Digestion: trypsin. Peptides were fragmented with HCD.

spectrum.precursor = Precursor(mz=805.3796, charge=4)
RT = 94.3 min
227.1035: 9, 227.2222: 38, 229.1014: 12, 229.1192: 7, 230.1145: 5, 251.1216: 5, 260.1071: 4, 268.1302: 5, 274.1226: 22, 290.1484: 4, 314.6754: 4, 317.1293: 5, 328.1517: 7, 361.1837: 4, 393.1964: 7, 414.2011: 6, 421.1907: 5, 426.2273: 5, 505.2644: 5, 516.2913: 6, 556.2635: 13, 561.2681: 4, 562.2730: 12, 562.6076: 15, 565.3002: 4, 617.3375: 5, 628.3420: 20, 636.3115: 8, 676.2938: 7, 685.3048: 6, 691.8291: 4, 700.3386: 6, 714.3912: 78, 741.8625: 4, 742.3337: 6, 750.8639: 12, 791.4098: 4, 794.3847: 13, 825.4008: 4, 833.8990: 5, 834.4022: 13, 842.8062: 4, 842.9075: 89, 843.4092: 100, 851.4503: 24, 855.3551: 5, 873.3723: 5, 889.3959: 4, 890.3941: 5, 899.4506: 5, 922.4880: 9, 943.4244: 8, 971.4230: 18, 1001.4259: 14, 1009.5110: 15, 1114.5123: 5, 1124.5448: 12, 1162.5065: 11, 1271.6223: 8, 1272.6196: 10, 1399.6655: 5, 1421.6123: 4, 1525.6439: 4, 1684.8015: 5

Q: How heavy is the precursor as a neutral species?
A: From (m/z − 1.00728) × 4 we get 3217.489 Da.

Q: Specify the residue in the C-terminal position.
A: It is arginine (R).

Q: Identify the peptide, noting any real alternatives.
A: AAMFPETLDEGMQIPSTQFDSAHPTNVQR [confident]

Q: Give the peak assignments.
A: 227.1035 internal PE, 229.1192 internal LD, 230.1145 internal TQ, 260.1071 internal MQ, 274.1226 b3, 317.1293 internal GMQ, 328.1517 internal PET, 393.1964 a4, 414.2011 internal PSTQ, 421.1907 b4, 426.2273 y7(2+), 505.2644 y9(2+), 516.2913 y4, 556.2635 internal PETLD, 561.2681 internal PSTQF, 562.2730 y15(3+), 562.6076 y15(3+) M+1, 617.3375 y5, 636.3115 y11(2+), 676.2938 internal PSTQFD, 685.3048 internal PETLDE, 691.8291 y12-NH3(2+), 700.3386 y12(2+), 714.3912 y6, 741.8625 y13-H2O(2+), 750.8639 y13(2+), 794.3847 y14(2+), 833.8990 y15-H2O(2+), 834.4022 y15-NH3(2+), 842.9075 y15(2+), 843.4092 b8-H2O, 851.4503 y7, 899.4506 y16(2+), 922.4880 y8, 1009.5110 y9, 1124.5448 y10, 1162.5065 b11, 1271.6223 y11, 1272.6196 y11 M+1, 1399.6655 y12, 1421.6123 b13, 1684.8015 y15